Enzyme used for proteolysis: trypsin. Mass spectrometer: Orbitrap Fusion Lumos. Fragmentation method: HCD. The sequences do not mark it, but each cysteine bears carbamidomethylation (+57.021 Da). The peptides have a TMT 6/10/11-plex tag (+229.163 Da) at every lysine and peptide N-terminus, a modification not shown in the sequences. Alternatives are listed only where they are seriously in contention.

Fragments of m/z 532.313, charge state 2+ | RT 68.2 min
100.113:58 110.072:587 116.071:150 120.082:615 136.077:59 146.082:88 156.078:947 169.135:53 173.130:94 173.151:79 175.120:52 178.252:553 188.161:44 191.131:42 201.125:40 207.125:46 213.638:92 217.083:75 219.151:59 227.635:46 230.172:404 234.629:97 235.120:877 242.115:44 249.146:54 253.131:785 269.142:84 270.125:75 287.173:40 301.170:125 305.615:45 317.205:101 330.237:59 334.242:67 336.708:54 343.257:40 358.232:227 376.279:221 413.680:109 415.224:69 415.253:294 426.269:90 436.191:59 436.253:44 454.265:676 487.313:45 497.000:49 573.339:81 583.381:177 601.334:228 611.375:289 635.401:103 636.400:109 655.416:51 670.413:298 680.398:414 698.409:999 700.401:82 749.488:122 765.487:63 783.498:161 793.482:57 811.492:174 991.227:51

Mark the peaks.
156.078,y1 +H
253.131,y2 +P
358.232,b1 +Q
415.253,b2 +G
611.375,b4 +PV
698.409,b5 +S
811.492,b6 +I
235.120,y2-H2O
680.398,b5-H2O
793.482,b6-H2O
330.237,a1
583.381,a4
670.413,a5
783.498,a6
173.130,internal SI-CO
201.125,internal SI
110.072,immonium H
230.172,intact tag

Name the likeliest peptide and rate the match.
QGPVSIPH - high, 99%

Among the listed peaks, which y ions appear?
y1 and y2.